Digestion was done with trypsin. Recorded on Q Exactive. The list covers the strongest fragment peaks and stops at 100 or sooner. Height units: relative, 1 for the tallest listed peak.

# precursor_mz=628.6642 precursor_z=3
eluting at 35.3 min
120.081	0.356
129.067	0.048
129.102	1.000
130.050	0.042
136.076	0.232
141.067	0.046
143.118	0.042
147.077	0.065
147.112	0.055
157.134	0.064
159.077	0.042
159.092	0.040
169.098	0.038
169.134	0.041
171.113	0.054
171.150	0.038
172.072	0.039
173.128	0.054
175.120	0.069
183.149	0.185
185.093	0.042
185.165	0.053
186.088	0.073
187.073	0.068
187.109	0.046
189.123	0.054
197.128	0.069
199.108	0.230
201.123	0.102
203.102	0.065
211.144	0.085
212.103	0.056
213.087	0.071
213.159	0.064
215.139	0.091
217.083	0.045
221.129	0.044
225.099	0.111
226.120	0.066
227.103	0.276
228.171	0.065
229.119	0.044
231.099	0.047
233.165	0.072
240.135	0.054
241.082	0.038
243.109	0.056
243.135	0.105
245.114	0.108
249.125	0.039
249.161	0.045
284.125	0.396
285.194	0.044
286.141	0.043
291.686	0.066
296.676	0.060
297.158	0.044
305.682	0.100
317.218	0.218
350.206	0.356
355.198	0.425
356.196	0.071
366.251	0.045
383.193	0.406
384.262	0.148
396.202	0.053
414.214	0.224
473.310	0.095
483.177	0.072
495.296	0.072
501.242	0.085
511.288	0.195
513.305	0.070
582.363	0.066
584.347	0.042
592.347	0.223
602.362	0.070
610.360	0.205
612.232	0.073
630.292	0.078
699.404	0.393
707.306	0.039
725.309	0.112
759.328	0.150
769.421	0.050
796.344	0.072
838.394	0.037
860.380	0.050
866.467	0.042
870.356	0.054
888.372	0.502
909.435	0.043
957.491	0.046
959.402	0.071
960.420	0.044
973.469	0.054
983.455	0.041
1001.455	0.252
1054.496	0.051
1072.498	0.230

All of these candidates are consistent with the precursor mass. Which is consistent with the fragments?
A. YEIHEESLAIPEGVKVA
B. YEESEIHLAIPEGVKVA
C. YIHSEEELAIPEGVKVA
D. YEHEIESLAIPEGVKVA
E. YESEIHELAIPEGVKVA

Select C (YIHSEEELAIPEGVKVA). Looking at matched b and y ions, we get 10 for A, 10 for B, 13 for C, 10 for D and 11 for E.

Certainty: 0.99
Peaks accounted for: 136.076 imm. Y, 171.113 y2-H2O, 189.123 y2, 249.161 a2, 284.125 internal PEG, 285.194 internal GVK, 286.141 internal EGV, 317.218 y3, 350.206 y7 2+, 383.193 internal PEGV, 384.262 internal GVKV, 396.202 b3-H2O, 414.214 b3, 473.310 y5, 501.242 b4, 511.288 internal PEGVK, 584.347 y6-H2O, 602.362 y6, 610.360 internal PEGVKV, 630.292 b5, 699.404 y7, 759.328 b6, 860.380 a7, 870.356 b7-H2O, 888.372 b7, 973.469 a8, 983.455 b8-H2O, 1001.455 b8, 1054.496 b9-H2O, 1072.498 b9